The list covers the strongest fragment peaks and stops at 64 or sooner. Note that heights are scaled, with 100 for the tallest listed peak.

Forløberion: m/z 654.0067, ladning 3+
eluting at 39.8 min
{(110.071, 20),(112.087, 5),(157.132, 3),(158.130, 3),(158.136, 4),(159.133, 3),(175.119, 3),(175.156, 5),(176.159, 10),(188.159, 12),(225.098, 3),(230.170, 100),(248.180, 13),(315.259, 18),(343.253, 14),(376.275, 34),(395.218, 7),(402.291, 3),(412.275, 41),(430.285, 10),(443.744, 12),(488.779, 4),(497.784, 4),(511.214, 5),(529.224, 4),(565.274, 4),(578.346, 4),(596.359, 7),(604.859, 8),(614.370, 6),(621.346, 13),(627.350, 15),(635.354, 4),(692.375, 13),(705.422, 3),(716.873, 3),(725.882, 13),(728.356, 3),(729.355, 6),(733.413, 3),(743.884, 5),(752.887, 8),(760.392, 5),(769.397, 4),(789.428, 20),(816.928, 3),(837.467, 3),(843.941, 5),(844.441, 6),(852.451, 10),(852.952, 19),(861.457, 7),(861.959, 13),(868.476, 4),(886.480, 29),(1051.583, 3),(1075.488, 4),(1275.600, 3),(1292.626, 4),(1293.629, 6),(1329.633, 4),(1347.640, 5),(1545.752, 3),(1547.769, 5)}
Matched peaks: 376.275 (y1 +K(+229.16)); 635.354 (y4 +GSD); 692.375 (y5 +G); 789.428 (y6 +P); 395.218 (y6^2); 886.480 (y7 +P); 443.744 (y7^2); 343.253 (b1 +(+229.16)-I); 430.285 (b2 +S); 614.370 (b4 +PS); 868.476 (y7-18); 716.873 (y12-98^2); 760.392 (y13-98^2); 412.275 (b2-18); 596.359 (b4-18); 733.413 (b5-18); 488.779 (b7-98^2); 743.884 (b13-98^2); 315.259 (a1); 402.291 (a2); 621.346 (parent-98^3); 225.098 (internal-SH); 511.214 (internal-PPGGSD); 110.071 (H immonium); 112.087 (R-17 immonium); 230.170 (tag ion)
Top candidate: (+229.16)-ISPSHS(+79.97)RPPGGSDK(+229.16) (confidence 60%); else (+229.16)-IS(+79.97)PSHSRPPGGSDK(+229.16) (confidence 25%); else (+229.16)-ISPS(+79.97)HSRPPGGSDK(+229.16) (confidence 10%)
The site of the modification is ambiguous.
From protein: Mediator of RNA polymerase II transcription subunit 1 (MED1, Q15648)
Protein positions: 1191-1204
Neutral mass: 1958.998 Da

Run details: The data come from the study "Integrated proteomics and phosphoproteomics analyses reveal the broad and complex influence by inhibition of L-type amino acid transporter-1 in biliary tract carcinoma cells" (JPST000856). Organism(s): Homo sapiens. Experimental condition: strain: KKU-100; material: biliary tract cancer cells; extract: IMAC phosphopeptide enrichment. The protease here was trypsin. Run on Q Exactive.